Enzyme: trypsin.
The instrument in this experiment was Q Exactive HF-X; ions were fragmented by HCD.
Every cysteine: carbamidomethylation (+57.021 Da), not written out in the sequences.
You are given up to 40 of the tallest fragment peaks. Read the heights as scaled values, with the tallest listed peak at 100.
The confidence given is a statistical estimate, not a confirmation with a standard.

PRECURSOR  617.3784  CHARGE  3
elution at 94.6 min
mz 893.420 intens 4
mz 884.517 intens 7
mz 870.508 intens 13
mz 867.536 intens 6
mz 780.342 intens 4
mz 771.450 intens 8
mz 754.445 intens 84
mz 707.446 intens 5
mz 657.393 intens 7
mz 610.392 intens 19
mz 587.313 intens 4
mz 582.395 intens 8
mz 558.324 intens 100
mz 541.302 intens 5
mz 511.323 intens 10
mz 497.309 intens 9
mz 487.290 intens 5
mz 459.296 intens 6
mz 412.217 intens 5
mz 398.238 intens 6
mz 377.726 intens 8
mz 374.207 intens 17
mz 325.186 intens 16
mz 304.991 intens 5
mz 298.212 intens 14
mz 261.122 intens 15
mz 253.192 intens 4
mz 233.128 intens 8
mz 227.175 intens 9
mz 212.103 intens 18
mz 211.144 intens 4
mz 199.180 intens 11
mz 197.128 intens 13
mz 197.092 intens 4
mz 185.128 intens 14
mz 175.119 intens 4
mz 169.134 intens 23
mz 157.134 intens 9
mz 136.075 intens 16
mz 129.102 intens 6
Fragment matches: 129.102 [y(1)-18], 136.075 [imm. Y], 157.134 [a(2)], 169.134 [VP-28 internal], 185.128 [b(2)], 197.128 [VP internal], 199.180 [LI-28 internal], 211.144 [IP internal], 212.103 [PN internal], 227.175 [LI internal], 233.128 [PY-28 internal], 261.122 [PY internal], 298.212 [b(3)], 325.186 [PNL internal], 374.207 [PYL internal], 377.726 [y(7)^2], 412.217 [PNLS internal], 487.290 [PYLI internal], 511.323 [b(6)], 541.302 [y(5)-17], 558.324 [y(5)], 582.395 [a(7)], 610.392 [b(7)], 657.393 [y(6)], 707.446 [b(8)], 754.445 [y(7)], 867.536 [y(8)], 870.508 [b(9)]
Possible sequences:
1. LALVGGVPYLIPVPNLSK: confident
PTMs: none
Calculated mass: 1849.1077 Da
Mass error: +3.1 ppm
Intensity explained: 87%
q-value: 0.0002
Measured neutral mass: 1849.113 Da